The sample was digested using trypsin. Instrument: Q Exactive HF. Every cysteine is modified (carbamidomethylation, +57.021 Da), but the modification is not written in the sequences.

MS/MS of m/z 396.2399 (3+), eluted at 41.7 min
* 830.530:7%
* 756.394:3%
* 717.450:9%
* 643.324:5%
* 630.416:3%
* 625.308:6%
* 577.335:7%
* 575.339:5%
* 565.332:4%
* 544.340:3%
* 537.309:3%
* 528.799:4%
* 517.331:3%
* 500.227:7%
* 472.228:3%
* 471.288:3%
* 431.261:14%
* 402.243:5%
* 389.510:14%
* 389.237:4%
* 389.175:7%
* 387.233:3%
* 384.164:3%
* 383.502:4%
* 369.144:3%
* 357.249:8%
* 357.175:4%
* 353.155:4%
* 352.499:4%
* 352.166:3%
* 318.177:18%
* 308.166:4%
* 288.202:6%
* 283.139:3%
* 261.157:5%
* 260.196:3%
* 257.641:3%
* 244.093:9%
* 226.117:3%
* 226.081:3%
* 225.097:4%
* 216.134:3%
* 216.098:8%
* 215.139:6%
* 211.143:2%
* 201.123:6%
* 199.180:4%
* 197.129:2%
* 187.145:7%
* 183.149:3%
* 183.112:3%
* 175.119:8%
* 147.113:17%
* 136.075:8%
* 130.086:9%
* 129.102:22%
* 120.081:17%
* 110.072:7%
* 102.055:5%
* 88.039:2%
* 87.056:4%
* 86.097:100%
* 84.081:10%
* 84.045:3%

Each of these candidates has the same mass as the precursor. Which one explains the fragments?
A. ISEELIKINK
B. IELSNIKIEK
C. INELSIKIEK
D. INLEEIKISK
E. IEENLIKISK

Answer: C
Compare the matched b and y ions: 4 for A, 5 for B, 8 for C, 3 for D and 2 for E.

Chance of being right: 0.99
Marked peaks: immonium E-H2O = 84.045, immonium K-NH3 = 84.081, immonium L/I = 86.097, immonium N = 87.056, immonium E = 102.055, y1-H2O = 129.102, y1-NH3 = 130.086, y1 = 147.113, b3 = 357.175, y3 = 389.237, y8-H2O++ = 471.288, y4 = 517.331, y9-NH3++ = 528.799, y9++ = 537.309, y5 = 630.416, y6 = 717.450, y7 = 830.530